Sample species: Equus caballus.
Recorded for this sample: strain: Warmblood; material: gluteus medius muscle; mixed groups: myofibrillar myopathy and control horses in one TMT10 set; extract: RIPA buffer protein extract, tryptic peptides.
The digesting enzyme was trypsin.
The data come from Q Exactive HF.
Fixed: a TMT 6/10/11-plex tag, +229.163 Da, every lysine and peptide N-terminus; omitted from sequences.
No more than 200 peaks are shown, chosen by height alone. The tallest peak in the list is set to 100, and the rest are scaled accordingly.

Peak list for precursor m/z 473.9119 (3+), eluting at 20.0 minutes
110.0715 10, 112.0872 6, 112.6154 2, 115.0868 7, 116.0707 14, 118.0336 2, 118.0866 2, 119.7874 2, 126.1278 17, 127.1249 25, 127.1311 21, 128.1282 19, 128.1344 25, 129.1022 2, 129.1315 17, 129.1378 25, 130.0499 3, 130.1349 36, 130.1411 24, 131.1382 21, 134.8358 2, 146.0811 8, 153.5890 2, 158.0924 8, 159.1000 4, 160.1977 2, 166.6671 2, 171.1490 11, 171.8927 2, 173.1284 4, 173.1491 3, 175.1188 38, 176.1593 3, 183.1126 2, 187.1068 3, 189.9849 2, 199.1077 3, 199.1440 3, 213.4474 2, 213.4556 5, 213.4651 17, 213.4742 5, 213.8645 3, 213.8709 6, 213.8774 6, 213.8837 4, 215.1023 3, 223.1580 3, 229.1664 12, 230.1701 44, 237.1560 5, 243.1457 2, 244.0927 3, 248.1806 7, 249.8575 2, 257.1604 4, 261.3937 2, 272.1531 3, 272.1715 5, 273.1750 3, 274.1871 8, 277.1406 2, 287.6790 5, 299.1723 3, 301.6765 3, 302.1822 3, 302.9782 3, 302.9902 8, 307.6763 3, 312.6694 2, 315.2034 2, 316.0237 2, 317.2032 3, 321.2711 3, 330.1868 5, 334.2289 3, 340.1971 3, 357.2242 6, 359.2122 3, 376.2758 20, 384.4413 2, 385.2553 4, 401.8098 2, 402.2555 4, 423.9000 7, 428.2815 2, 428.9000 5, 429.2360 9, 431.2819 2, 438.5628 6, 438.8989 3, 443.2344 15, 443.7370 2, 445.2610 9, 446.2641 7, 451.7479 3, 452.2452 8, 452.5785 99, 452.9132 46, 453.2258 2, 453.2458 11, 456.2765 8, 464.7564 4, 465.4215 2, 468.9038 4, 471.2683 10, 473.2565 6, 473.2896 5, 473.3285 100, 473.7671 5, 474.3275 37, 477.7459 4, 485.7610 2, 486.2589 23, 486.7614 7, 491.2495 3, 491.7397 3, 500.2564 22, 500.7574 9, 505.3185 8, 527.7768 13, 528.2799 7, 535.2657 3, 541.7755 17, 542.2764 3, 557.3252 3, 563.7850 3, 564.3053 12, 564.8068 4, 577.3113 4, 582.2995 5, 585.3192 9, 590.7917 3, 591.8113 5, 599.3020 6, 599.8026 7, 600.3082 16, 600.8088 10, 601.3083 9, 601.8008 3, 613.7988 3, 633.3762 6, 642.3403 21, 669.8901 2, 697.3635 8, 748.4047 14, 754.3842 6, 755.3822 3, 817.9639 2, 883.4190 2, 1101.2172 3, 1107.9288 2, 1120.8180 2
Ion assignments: 112.0872 imm. R-NH3, 126.1278 tag reporter, 127.1249 tag reporter, 127.1311 tag reporter, 128.1282 tag reporter, 128.1344 tag reporter, 129.1315 tag reporter, 129.1378 tag reporter, 130.1349 tag reporter, 130.1411 tag reporter, 131.1382 tag reporter, 158.0924 y1-NH3, 175.1188 y1, 230.1701 tag ion, 237.1560 b2++, 257.1604 y2-NH3, 274.1871 y2, 301.6765 b3++, 317.2032 b1, 330.1868 b4++, 357.2242 y3-CH4SO, 443.2344 b6++, 443.7370 b6++ isotope, 452.5785 precursor-CH4SO+++, 452.9132 precursor-CH4SO+++ isotope, 453.2458 precursor-CH4SO+++ 2nd isotope, 456.2765 b2-NH3, 471.2683 y4-CH4SO, 491.2495 b7-H2O++, 491.7397 b7-NH3++, 500.2564 b7++, 500.7574 b7++ isotope, 535.2657 y4, 585.3192 b3-NH3, 600.3082 y5-CH4SO, 601.3083 y5-CH4SO isotope, 642.3403 b4-NH3, 697.3635 y6-CH4SO, 754.3842 y7-CH4SO, 755.3822 y7-CH4SO isotope
Possible identities:
* SREGPENM[Oxidation]VR: 0.99
PTMs: oxidation on M8
Monoisotopic mass: 1418.7139 Da
Precursor mass error: -0.0 ppm
Share of listed intensity explained: 49%
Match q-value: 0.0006
Source protein: ASPSCR1 tether for SLC2A4, UBX domain containing (ASPSCR1, A0A3Q2GTS7)
Location: 84-93
Neutral mass: 1418.714 Da
Residues whose order the peaks leave open: P5-E6